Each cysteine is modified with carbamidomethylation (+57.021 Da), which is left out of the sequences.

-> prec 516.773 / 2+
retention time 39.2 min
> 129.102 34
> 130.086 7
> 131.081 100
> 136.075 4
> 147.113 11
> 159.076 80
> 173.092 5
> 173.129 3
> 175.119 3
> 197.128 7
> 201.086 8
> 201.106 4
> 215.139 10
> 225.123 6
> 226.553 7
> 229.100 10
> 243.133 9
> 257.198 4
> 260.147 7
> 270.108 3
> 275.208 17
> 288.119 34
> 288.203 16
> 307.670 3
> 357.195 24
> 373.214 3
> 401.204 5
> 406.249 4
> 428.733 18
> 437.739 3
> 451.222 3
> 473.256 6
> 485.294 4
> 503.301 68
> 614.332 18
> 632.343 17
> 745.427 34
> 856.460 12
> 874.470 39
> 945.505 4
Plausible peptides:
- SAELEPMKK: very high, 99%
PTMs: none | Chemical formula: C44H77N11O15S | Matched intensity: 92% | Cleavages seen: 8 of 8 | Specificity: one end was not made by the enzyme
What each peak is: 131.08: a(2)+, 159.08: b(2)+, 503.30: y(4)+, 874.47: y(7)+, 745.43: y(6)+, 288.12: b(3)+, 129.10: y(1)-H2O+, 357.20: int PMK, 614.33: y(5)-H2O+, 428.73: y(7)-H2O++, 275.21: y(2)+, 632.34: y(5)+, 856.46: y(7)-H2O+, 147.11: y(1)+, 229.10: int PM, 215.14: int EL-CO, 243.13: int EL, 201.09: int AE, 130.09: y(1)-NH3+, 473.26: y(8)++, 225.12: int EL-H2O, 173.09: int AE-CO, 401.20: b(4)+, 406.25: y(3)+, 201.11: int PM-CO, 945.51: y(8)+, 257.20: y(2)-H2O+, 485.29: y(4)-H2O+, 437.74: y(7)++, 373.21: y(6)++, 307.67: y(5)-H2O++, 270.11: b(3)-H2O+

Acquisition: The sample is from Fervidobacterium pennivorans DSM 9078. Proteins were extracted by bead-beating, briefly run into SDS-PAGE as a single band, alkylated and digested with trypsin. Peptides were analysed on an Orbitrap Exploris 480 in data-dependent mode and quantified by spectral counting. Digestion of the proteins employed trypsin. For these measurements the instrument was Orbitrap Exploris 480.